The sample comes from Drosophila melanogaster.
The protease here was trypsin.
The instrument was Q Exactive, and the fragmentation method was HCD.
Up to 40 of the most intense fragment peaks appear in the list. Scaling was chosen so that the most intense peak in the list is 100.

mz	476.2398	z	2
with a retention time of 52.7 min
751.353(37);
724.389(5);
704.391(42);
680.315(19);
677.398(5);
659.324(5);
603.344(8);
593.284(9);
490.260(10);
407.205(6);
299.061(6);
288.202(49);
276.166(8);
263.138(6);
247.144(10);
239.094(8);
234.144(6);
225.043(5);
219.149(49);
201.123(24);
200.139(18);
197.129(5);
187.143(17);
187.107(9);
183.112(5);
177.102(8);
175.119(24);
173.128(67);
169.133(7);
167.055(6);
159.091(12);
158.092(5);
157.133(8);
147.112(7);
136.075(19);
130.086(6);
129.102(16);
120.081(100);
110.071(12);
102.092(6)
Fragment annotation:
  175.119 y1 +R
  276.166 y2 +T
  407.205 y3 +M
  593.284 y4 +W
  680.315 y5 +S
  751.353 y6 +A
  201.123 b2 +SL
  158.092 y1-NH3
  183.112 b2-H2O
  173.128 a2
  159.091 immonium W
What it could be:
#1 SLASWMTR: 0.99
Modifications: none; Elemental formula: C41H66N12O12S; Calculated monoisotopic mass: 950.4644 Da; Mass error: +0.7 ppm; Bond coverage: 6 of 7; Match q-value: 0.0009; From protein: Proteasome subunit beta type-4 (Prosbeta7, Q9VNA5); Taxon: Drosophila melanogaster; Precursor neutral mass: 950.465 Da; Residues the ladder does not order: S1-L2